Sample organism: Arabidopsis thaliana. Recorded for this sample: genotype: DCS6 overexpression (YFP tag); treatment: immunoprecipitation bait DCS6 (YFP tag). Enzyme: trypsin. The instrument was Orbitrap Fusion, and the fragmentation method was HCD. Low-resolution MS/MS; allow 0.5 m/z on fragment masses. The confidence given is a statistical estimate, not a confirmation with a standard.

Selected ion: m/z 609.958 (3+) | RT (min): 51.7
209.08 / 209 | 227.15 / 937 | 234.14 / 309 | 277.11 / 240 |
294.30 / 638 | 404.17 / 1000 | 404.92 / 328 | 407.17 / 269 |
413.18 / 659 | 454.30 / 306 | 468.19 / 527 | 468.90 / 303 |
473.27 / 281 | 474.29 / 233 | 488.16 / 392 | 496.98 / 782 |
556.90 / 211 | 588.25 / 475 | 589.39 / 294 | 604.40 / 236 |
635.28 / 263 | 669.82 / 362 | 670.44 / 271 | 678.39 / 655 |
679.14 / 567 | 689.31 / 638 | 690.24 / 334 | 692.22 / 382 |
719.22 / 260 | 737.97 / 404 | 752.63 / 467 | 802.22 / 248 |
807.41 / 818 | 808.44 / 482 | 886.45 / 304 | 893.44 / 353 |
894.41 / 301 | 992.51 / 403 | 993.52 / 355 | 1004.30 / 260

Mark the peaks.
227.15 y2 | 473.27 y4 | 588.25 y5 | 689.31 y6 | 893.44 y8 | 294.30 b2 | 407.17 b3 | 635.28 b5 | 807.41 b7 | 404.17 b7++ | 468.19 b8++ | 992.51 b9 | 496.98 b9++ | 678.39 b12++ | 209.08 y2-H2O | 277.11 b2-NH3 | 690.24 y6 isotope | 808.44 b7 isotope

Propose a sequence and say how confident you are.
#1 HRLPMGDQGFTDFVAH (near certain)

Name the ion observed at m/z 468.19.
m/z 468.19 corresponds to b8++, i.e. the first 8 residues (HRLPMGDQ), charge 2+.

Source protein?
Protein kinase domain-containing protein (AN1_LOCUS6378, A0A654EQ67), residues 1124 to 1139; number of other genes with the same peptide: 10.